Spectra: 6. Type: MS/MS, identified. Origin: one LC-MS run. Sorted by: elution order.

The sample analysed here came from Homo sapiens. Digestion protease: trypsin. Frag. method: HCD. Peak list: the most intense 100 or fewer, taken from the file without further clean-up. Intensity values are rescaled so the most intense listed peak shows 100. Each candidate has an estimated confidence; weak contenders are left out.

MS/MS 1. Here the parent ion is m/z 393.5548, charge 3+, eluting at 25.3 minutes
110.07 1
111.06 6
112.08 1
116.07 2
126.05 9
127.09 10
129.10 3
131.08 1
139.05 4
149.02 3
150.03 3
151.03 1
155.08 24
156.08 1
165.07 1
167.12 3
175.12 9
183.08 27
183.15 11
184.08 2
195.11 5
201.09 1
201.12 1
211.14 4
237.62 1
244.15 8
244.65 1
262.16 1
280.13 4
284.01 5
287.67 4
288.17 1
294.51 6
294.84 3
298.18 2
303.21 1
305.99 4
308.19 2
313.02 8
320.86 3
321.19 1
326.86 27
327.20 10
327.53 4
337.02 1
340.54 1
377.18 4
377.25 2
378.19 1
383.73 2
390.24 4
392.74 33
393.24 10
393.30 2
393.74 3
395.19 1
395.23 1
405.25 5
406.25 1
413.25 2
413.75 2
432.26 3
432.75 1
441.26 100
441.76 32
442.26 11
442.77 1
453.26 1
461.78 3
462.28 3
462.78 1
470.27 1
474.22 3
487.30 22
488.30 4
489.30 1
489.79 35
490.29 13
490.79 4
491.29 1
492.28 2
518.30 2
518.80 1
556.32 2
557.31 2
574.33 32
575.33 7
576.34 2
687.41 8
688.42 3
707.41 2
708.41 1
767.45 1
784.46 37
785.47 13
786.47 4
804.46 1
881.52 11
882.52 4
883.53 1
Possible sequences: {"[Acetyl]-TGPPPISPSKR": "99%"}
Fragment assignments: y_1 +R = 175.12 | y_2 +K = 303.21 | y_3 +S = 390.24 | y_4 +P = 487.30 | y_4++ = 244.15 | y_5 +S = 574.33 | y_5++ = 287.67 | y_6 +I = 687.41 | y_7 +P = 784.46 | y_8 +P = 881.52 | y_8++ = 441.26 | y_8+++ = 294.51 | y_9++ +P = 489.79 | y_9+++ = 326.86 | y_10++ +G = 518.30 | b_2 +[Acetyl]-TG = 201.09 | y_4-NH3 = 470.27 | y_5-H2O = 556.32 | y_7-NH3 = 767.45 | y_7-H2O++ = 383.73 | y_8-H2O++ = 432.26 | y_8-NH3++ = 432.75 | b_2-H2O = 183.08 | b_3-H2O = 280.13 | b_4-H2O = 377.18 | a_1 = 116.07 | int(GP-CO) = 127.09 | int(GP) = 155.08 | int(PP-CO) = 167.12 | int(PI-CO) = 183.15 | int(PP) = 195.11 | int(IS) = 201.12 | int(PI) = 211.14 | int(PIS) = 298.18 | int(PPIS) = 395.23 | int(PPPI) = 405.25 | int(PPPIS) = 492.28 | int(GP) iso1 = 156.08 | b_2-H2O iso1 = 184.08 | y_4++ iso1 = 244.65 | y_5++ iso1 = 288.17 | y_8+++ iso1 = 294.84 | y_9+++ iso1 = 327.20 | y_9+++ iso2 = 327.53 | b_4-H2O iso1 = 378.19 | int(PPPI) iso1 = 406.25 | y_8++ iso1 = 441.76 | y_8++ iso2 = 442.26 | y_8++ iso3 = 442.77 | y_4 iso1 = 488.30 | y_4 iso2 = 489.30 | y_9++ iso1 = 490.29 | y_9++ iso2 = 490.79 | y_9++ iso3 = 491.29 | y_5 iso1 = 575.33 | y_5 iso2 = 576.34 | y_6 iso1 = 688.42 | y_7 iso1 = 785.47 | y_7 iso2 = 786.47 | y_8 iso1 = 882.52 | y_8 iso2 = 883.53

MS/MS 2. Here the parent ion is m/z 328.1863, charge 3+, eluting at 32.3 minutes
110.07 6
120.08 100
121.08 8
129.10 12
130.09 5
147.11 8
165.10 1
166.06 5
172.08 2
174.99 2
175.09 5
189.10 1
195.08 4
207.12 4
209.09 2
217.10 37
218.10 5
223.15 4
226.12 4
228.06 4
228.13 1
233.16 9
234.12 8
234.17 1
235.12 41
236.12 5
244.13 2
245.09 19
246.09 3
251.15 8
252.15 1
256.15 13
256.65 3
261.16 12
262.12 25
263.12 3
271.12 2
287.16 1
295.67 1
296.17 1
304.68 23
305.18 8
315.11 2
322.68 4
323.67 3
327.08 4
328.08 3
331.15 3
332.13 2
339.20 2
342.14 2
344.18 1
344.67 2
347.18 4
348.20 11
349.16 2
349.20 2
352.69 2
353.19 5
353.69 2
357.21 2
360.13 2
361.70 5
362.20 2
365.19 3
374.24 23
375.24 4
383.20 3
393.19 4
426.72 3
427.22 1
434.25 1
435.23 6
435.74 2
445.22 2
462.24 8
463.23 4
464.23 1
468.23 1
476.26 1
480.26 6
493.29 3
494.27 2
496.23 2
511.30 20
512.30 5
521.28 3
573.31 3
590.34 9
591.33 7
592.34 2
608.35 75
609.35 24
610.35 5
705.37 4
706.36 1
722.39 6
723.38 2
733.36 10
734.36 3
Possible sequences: {"IFNPHLNK": "99%"}
Fragment assignments: y_1 +K = 147.11 | y_3 +LN = 374.24 | y_4 +H = 511.30 | y_4++ = 256.15 | y_5 +P = 608.35 | y_5++ = 304.68 | y_7++ +FN = 435.23 | b_2 +IF = 261.16 | b_6 = 722.39 | b_6++ = 361.70 | y_1-H2O = 129.10 | y_1-NH3 = 130.09 | y_2-NH3 = 244.13 | y_3-NH3 = 357.21 | y_4-H2O = 493.29 | y_4-NH3 = 494.27 | y_5-NH3 = 591.33 | y_5-NH3++ = 296.17 | y_7-NH3++ = 426.72 | b_6-NH3 = 705.37 | b_6-H2O++ = 352.69 | b_6-NH3++ = 353.19 | a_2 = 233.16 | int(PH-CO) = 207.12 | int(HL-CO) = 223.15 | int(LN) = 228.13 | int(FN-CO) = 234.12 | int(PH) = 235.12 | int(HL) = 251.15 | int(FN) = 262.12 | int(PHL) = 348.20 | int(NPH) = 349.16 | int(HLN) = 365.19 | int(NPHL) = 462.24 | int(FNPH) = 496.23 | immonium H = 110.07 | immonium F = 120.08 | immonium F iso1 = 121.08 | a_2 iso1 = 234.17 | int(PH) iso1 = 236.12 | int(HL) iso1 = 252.15 | y_4++ iso1 = 256.65 | int(FN) iso1 = 263.12 | y_5++ iso1 = 305.18 | int(PHL) iso1 = 349.20 | b_6-NH3++ iso1 = 353.69 | b_6++ iso1 = 362.20 | y_3 iso1 = 375.24 | y_7-NH3++ iso1 = 427.22 | y_7++ iso1 = 435.74 | y_4 iso1 = 512.30 | y_5 iso1 = 609.35 | y_5 iso2 = 610.35 | b_6-NH3 iso1 = 706.36

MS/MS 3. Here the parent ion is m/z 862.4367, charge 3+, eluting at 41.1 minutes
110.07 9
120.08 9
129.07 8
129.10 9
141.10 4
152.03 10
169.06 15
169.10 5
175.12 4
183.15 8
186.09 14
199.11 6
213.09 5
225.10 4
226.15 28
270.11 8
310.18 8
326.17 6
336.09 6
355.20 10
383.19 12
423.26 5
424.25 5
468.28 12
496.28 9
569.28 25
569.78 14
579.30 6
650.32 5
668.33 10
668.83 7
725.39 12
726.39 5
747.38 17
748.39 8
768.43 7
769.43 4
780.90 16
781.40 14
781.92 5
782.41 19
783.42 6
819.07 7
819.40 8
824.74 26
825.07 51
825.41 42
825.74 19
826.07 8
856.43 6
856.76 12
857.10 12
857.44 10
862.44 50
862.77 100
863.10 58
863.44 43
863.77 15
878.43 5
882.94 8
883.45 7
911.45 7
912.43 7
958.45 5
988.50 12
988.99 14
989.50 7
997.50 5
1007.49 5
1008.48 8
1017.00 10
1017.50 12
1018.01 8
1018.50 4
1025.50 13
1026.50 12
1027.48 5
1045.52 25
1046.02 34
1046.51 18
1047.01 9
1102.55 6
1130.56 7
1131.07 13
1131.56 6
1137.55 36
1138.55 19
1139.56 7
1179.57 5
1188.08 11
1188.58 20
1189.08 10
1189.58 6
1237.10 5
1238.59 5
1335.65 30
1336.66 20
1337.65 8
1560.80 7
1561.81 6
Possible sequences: {"LPN[Deamidated]GLGGPNGFPKPTPEEGPPELNR": "99%"}
Fragment assignments: y_1 +R = 175.12 | y_6 = 725.39 | y_7 +G = 782.41 | y_8 +E = 911.45 | y_10 +PE = 1137.55 | y_10++ = 569.28 | y_11 +T = 1238.59 | y_12 +P = 1335.65 | y_12++ = 668.33 | y_14 +PK = 1560.80 | y_14++ = 780.90 | y_16++ +GF = 882.94 | y_18++ +PN = 988.50 | y_19++ +G = 1017.00 | y_20++ +G = 1045.52 | y_22++ +GL = 1130.56 | y_23++ +N[Deamidated] = 1188.08 | y_24+++ +P = 824.74 | b_3 +LPN[Deamidated] = 326.17 | b_4 +G = 383.19 | b_5 +L = 496.28 | b_10 = 878.43 | b_11 +F = 1025.50 | y_23-NH3++ = 1179.57 | b_11-H2O = 1007.49 | b_11-NH3 = 1008.48 | a_2 = 183.15 | a_4 = 355.20 | a_5 = 468.28 | a_11 = 997.50 | p-H2O+++ = 856.43 | p-NH3+++ = 856.76 | p+++ = 862.44 | int(PT) = 199.11 | int(PN[Deamidated]) = 213.09 | int(PK) = 226.15 | int(PN[Deamidated]G) = 270.11 | int(PKPT) = 424.25 | immonium F = 120.08 | y_10++ iso1 = 569.78 | y_12++ iso1 = 668.83 | y_6 iso1 = 726.39 | y_14++ iso1 = 781.40 | y_7 iso1 = 783.42 | y_24+++ iso1 = 825.07 | y_24+++ iso2 = 825.41 | y_24+++ iso3 = 825.74 | p-NH3+++ iso1 = 857.10 | p-NH3+++ iso2 = 857.44 | p+++ iso1 = 862.77 | p+++ iso2 = 863.10 | p+++ iso3 = 863.44 | y_16++ iso1 = 883.45 | y_18++ iso1 = 988.99 | y_18++ iso2 = 989.50 | y_19++ iso1 = 1017.50 | y_19++ iso2 = 1018.01 | y_19++ iso3 = 1018.50 | b_11 iso1 = 1026.50 | y_20++ iso1 = 1046.02 | y_20++ iso2 = 1046.51 | y_20++ iso3 = 1047.01 | y_22++ iso1 = 1131.07 | y_22++ iso2 = 1131.56 | y_10 iso1 = 1138.55 | y_10 iso2 = 1139.56 | y_23++ iso1 = 1188.58 | y_23++ iso2 = 1189.08 | y_23++ iso3 = 1189.58 | y_12 iso1 = 1336.66 | y_12 iso2 = 1337.65 | y_14 iso1 = 1561.81

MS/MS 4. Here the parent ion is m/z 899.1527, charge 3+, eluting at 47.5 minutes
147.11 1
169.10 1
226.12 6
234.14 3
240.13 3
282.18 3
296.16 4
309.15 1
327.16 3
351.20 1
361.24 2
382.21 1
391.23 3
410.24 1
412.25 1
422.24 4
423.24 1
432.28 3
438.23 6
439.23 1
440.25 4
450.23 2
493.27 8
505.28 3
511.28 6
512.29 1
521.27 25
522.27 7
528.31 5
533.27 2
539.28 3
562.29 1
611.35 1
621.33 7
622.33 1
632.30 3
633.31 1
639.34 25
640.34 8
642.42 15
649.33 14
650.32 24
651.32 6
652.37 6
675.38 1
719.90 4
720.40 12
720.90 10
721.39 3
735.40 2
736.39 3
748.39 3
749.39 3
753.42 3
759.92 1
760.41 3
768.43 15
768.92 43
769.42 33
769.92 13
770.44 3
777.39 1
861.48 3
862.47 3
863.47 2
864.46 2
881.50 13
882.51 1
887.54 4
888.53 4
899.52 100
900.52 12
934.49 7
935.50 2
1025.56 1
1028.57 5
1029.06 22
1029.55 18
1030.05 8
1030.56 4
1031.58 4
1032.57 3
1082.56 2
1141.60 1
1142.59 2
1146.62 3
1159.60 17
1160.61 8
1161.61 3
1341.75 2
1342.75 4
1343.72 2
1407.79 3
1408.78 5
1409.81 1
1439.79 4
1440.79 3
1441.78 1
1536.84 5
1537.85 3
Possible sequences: {"PAASLAQPPTPQPPPVN[Deamidated]GILVPNGFSK": "99%"}
Fragment assignments: y_1 +K = 147.11 | y_2 +S = 234.14 | y_4 +GF = 438.23 | y_6 +PN = 649.33 | y_7 +V = 748.39 | y_8 +L = 861.48 | y_10 +GI = 1031.58 | y_11 +N[Deamidated] = 1146.62 | y_13 +PV = 1342.75 | y_14 +P = 1439.79 | y_14++ = 720.40 | y_15 +P = 1536.84 | y_15++ = 768.92 | y_20++ = 1029.06 | b_2 +PA = 169.10 | b_3 +A = 240.13 | b_4 +S = 327.16 | b_5 +L = 440.25 | b_6 +A = 511.28 | b_7 +Q = 639.34 | b_8 +P = 736.39 | b_10 +PT = 934.49 | b_12 +PQ = 1159.60 | y_6-NH3 = 632.30 | y_15-H2O++ = 759.92 | y_15-NH3++ = 760.41 | b_4-H2O = 309.15 | b_5-H2O = 422.24 | b_6-H2O = 493.27 | b_7-H2O = 621.33 | b_12-H2O = 1141.60 | b_12-NH3 = 1142.59 | a_5 = 412.25 | a_7 = 611.35 | int(QP) = 226.12 | int(PPT) = 296.16 | int(PPPV) = 391.23 | int(LAQP) = 410.24 | int(PPTPQ) = 521.27 | b_5-H2O iso1 = 423.24 | y_4 iso1 = 439.23 | b_6 iso1 = 512.29 | int(PPTPQ) iso1 = 522.27 | y_6-NH3 iso1 = 633.31 | b_7 iso1 = 640.34 | y_14++ iso1 = 720.90 | y_14++ iso2 = 721.39 | y_15++ iso1 = 769.42 | y_15++ iso2 = 769.92 | b_10 iso1 = 935.50 | y_20++ iso1 = 1029.55 | y_20++ iso2 = 1030.05 | y_20++ iso3 = 1030.56 | b_12 iso1 = 1160.61 | b_12 iso2 = 1161.61 | y_14 iso1 = 1440.79 | y_15 iso1 = 1537.85

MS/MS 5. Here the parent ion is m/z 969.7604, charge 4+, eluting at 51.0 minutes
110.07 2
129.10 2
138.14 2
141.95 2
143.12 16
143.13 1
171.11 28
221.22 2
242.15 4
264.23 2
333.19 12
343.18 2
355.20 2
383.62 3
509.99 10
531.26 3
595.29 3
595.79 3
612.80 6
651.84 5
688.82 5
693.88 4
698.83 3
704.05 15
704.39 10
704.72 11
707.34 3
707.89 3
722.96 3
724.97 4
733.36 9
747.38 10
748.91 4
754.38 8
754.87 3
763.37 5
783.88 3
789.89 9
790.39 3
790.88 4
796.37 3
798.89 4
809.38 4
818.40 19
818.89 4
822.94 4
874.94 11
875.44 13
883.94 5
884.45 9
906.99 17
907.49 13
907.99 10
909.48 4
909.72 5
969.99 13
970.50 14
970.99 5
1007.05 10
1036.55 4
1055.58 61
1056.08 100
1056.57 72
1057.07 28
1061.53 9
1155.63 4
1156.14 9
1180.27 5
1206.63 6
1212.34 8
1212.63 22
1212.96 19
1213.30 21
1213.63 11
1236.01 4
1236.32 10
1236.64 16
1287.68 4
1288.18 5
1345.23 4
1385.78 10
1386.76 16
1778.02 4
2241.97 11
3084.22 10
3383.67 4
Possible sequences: {"AVAPTMSLHGSHLYTSLPSLGLEQPLALTKNSLDASR": "90%"}
Fragment assignments: y_3 +ASR = 333.19 | y_13 = 1385.78 | y_17++ = 906.99 | y_19++ +SL = 1007.05 | y_20++ +P = 1055.58 | y_20+++ = 704.05 | y_22++ +SL = 1155.63 | y_24++ +YT = 1287.68 | b_2 +AV = 171.11 | b_3 +A = 242.15 | b_12++ = 595.29 | b_13++ +L = 651.84 | b_14++ +Y = 733.36 | b_15++ +T = 783.88 | b_17++ +SL = 883.94 | y_14-NH3++ = 748.91 | b_16-H2O++ = 818.40 | b_17-H2O++ = 874.94 | a_2 = 143.12 | int(PSLG) = 355.20 | immonium H = 110.07 | b_12++ iso1 = 595.79 | y_20+++ iso1 = 704.39 | y_20+++ iso2 = 704.72 | b_17-H2O++ iso1 = 875.44 | b_17++ iso1 = 884.45 | y_17++ iso1 = 907.49 | y_17++ iso2 = 907.99 | y_20++ iso1 = 1056.08 | y_20++ iso2 = 1056.57 | y_20++ iso3 = 1057.07 | y_22++ iso1 = 1156.14 | y_24++ iso1 = 1288.18

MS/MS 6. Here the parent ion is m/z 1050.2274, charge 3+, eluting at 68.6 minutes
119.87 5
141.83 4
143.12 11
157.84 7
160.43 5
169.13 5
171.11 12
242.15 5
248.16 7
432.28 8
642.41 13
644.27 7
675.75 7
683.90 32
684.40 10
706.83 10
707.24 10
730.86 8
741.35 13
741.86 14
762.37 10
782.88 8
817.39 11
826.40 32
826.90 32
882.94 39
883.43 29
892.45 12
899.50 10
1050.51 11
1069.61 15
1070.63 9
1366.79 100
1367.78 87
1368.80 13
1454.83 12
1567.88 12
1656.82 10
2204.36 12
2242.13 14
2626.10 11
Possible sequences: {"AVAPTM[Oxidation]SLHGSHLYTSLPSLGLEQPLALTK": "90%"}
Fragment assignments: y_2 +TK = 248.16 | y_4 +AL = 432.28 | y_6 +PL = 642.41 | y_8 +EQ = 899.50 | y_10 +GL = 1069.61 | y_13 +PSL = 1366.79 | y_13++ = 683.90 | b_2 +AV = 171.11 | b_3 +A = 242.15 | b_14++ = 741.35 | b_15-H2O++ = 782.88 | b_16-H2O++ = 826.40 | b_17-H2O++ = 882.94 | a_2 = 143.12 | y_13++ iso1 = 684.40 | b_16-H2O++ iso1 = 826.90